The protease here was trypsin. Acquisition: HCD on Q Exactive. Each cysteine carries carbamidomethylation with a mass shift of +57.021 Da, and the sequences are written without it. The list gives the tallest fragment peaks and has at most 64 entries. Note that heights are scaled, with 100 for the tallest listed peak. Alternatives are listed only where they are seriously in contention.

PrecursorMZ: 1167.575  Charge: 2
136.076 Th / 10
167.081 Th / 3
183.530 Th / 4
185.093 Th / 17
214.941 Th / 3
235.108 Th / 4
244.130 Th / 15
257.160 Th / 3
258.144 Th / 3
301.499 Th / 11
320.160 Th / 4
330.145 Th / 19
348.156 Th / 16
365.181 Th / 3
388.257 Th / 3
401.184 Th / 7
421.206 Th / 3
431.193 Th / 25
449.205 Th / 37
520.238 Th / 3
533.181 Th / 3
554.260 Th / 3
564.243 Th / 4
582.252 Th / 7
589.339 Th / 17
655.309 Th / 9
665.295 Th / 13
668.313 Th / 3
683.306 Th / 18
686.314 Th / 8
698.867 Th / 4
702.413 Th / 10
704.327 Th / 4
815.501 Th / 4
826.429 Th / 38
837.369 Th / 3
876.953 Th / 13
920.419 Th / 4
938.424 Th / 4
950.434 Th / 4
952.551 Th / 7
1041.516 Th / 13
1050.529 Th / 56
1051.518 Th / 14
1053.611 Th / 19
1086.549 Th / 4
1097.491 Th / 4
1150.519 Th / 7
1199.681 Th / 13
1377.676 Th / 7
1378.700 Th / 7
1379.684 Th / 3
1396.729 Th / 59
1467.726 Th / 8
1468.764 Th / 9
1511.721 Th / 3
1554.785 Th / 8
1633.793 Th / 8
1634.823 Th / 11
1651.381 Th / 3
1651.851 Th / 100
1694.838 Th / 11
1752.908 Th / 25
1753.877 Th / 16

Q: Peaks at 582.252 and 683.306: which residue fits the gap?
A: Taking the difference yields 101.054, in agreement with threonine (T), residue mass 101.048.

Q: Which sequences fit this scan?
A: YAPSYTPSAPMDTHLLSNIQK (0.99)

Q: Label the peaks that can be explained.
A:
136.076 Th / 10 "imm Y"
167.081 Th / 3 "PS-H2O internal"
183.530 Th / 4 "n/a"
185.093 Th / 17 "PS internal"
214.941 Th / 3 "n/a"
235.108 Th / 4 "b2"
244.130 Th / 15 "n/a"
257.160 Th / 3 "y2-H2O"
258.144 Th / 3 "y2-NH3"
301.499 Th / 11 "n/a"
320.160 Th / 4 "n/a"
330.145 Th / 19 "PSY-H2O internal"
348.156 Th / 16 "PSY internal"
365.181 Th / 3 "n/a"
388.257 Th / 3 "y3"
401.184 Th / 7 "b4-H2O"
421.206 Th / 3 "n/a"
431.193 Th / 25 "n/a"
449.205 Th / 37 "PSYT internal"
520.238 Th / 3 "n/a"
533.181 Th / 3 "n/a"
554.260 Th / 3 "a5"
564.243 Th / 4 "b5-H2O"
582.252 Th / 7 "b5"
589.339 Th / 17 "y5"
655.309 Th / 9 "a6"
665.295 Th / 13 "b6-H2O"
668.313 Th / 3 "n/a"
683.306 Th / 18 "b6"
686.314 Th / 8 "n/a"
698.867 Th / 4 "y12++"
702.413 Th / 10 "y6"
704.327 Th / 4 "n/a"
815.501 Th / 4 "y7"
826.429 Th / 38 "y15++"
837.369 Th / 3 "n/a"
876.953 Th / 13 "y16++"
920.419 Th / 4 "b9-H2O"
938.424 Th / 4 "b9"
950.434 Th / 4 "n/a"
952.551 Th / 7 "y8"
1041.516 Th / 13 "y19-H2O++"
1050.529 Th / 56 "y19++"
1051.518 Th / 14 "n/a"
1053.611 Th / 19 "y9"
1086.549 Th / 4 "n/a"
1097.491 Th / 4 "n/a"
1150.519 Th / 7 "n/a"
1199.681 Th / 13 "n/a"
1377.676 Th / 7 "n/a"
1378.700 Th / 7 "y12-H2O"
1379.684 Th / 3 "y12-NH3"
1396.729 Th / 59 "y12"
1467.726 Th / 8 "n/a"
1468.764 Th / 9 "n/a"
1511.721 Th / 3 "n/a"
1554.785 Th / 8 "y14"
1633.793 Th / 8 "n/a"
1634.823 Th / 11 "y15-NH3"
1651.381 Th / 3 "n/a"
1651.851 Th / 100 "y15"
1694.838 Th / 11 "n/a"
1752.908 Th / 25 "y16"
1753.877 Th / 16 "n/a"

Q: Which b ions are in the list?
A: b2, b5, b6 and b9.

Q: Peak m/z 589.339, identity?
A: The ion y5 gives the peak at m/z 589.339; it corresponds to the last 5 residues (SNIQK), charge 1+.

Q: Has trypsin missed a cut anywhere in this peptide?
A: No, none.